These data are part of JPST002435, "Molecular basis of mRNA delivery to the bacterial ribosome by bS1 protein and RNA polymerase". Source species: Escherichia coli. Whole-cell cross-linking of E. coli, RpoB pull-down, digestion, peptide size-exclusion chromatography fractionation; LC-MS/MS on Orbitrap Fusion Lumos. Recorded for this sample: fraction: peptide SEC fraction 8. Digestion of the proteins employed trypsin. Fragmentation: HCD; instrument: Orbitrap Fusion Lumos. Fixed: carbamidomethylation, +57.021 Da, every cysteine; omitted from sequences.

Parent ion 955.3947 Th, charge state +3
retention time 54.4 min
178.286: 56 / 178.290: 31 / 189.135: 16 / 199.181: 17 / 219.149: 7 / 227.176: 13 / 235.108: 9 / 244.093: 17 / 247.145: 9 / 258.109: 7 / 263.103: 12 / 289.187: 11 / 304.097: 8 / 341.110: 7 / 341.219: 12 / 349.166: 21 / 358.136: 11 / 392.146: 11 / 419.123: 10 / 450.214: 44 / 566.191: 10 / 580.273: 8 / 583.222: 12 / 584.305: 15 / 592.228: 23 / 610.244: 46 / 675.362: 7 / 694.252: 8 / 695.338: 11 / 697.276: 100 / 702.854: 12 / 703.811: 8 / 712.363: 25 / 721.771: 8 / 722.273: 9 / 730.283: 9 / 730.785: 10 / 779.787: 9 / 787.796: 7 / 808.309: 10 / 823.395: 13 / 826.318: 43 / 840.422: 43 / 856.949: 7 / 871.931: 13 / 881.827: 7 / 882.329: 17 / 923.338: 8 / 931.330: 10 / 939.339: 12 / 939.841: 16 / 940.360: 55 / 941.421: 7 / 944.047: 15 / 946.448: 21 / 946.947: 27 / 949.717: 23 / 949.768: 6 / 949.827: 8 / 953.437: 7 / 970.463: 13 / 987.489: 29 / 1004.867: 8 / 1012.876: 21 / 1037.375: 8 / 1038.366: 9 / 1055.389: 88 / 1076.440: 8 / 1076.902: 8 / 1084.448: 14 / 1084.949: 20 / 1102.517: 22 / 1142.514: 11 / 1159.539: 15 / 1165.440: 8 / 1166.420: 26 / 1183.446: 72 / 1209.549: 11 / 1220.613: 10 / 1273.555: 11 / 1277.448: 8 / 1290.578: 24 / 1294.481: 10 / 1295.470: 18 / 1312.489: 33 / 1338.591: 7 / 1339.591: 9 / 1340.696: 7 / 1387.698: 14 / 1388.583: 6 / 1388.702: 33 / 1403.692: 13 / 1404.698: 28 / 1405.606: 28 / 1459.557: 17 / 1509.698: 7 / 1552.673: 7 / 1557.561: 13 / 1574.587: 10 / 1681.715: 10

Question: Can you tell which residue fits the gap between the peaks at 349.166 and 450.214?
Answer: gap=101.048; residue=threonine (T); residue mass=101.048

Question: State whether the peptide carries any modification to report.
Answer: Yes, the following: methylation on R23.

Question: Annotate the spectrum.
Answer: 189.135: y1; 349.166: y2; 450.214: y3; 610.244: y4; 697.276: y5; 826.318: y6; 940.360: y7; 1055.389: y8; 1183.446: y9; 592.228: y9 2+; 1312.489: y10; 1459.557: y11; 730.283: y11 2+; 1574.587: y12; 787.796: y12 2+; 881.827: y14 2+; 939.339: y15 2+; 1012.876: y16 2+; 1076.902: y17 2+; 227.176: b2; 341.219: b3; 584.305: b5; 712.363: b6; 840.422: b7; 987.489: b8; 1102.517: b9; 1159.539: b10; 1290.578: b11; 1405.606: b12; 1552.673: b13; 1681.715: b14; 808.309: y6-H2O; 923.338: y7-NH3; 1037.375: y8-H2O; 1038.366: y8-NH3; 1165.440: y9-H2O; 1166.420: y9-NH3; 583.222: y9-H2O 2+; 1294.481: y10-H2O; 1295.470: y10-NH3; 721.771: y11-NH3 2+; 1557.561: y12-NH3; 695.338: b6-NH3; 823.395: b7-NH3; 970.463: b8-NH3; 1142.514: b10-NH3; 1273.555: b11-NH3; 1388.583: b12-NH3; 199.181: a2; 949.717: precursor-NH3 3+; 235.108: int. FD-CO; 244.093: int. NE; 258.109: int. EQ; 263.103: int. FD; 304.097: int. DGM; 358.136: int. NEN; 392.146: int. DFE; 419.123: int. DGMD; 722.273: y11-NH3 2+ iso1; 730.785: y11 2+ iso1; 939.841: y15 2+ iso1

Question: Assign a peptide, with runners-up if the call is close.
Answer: IINENQQFDGMDFEQDNESCTCR(+14.02) - 90%

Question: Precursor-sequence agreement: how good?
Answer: Calc. m/z 955.3901, error +4.9 ppm.

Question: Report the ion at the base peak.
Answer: m/z 697.276 = y5; the last 5 residues (SCTCR), charge 1+.

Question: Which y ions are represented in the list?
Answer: y1, y2, y3, y4, y5, y6, y7, y8, y9, y10, y11, y12, y14, y15, y16 and y17.

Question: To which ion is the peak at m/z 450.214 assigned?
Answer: Assignment for m/z 450.214: y3, i.e. the last 3 residues (TCR), charge 1+.